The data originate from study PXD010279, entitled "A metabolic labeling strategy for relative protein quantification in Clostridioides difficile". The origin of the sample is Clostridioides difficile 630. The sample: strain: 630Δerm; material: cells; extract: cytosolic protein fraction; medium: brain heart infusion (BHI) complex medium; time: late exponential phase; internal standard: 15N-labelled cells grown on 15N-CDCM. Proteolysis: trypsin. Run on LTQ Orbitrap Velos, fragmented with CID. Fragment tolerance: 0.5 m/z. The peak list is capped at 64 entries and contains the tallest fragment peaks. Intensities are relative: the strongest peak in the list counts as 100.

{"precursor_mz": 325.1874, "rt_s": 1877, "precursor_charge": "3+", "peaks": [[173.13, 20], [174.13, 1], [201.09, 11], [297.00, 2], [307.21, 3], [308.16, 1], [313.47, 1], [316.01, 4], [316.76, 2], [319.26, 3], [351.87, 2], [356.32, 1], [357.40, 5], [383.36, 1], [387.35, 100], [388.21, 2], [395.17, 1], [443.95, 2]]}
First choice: SIAAYAIHK
Estimated probability: 0.99
Modifications: none
Mass error: +1.1 ppm
Protein match: Asparagine--tRNA ligase (asnC, Q185B5)
Protein positions: 141-149
Protein's organism: Clostridioides difficile
Measured neutral mass: 972.540 Da
Residues whose order the peaks leave open: A4-K9
Fragment matches:
y6++	351.87
y7++	387.35
y8++	443.95
b2	201.09
a2	173.13
parent-H2O+++	319.26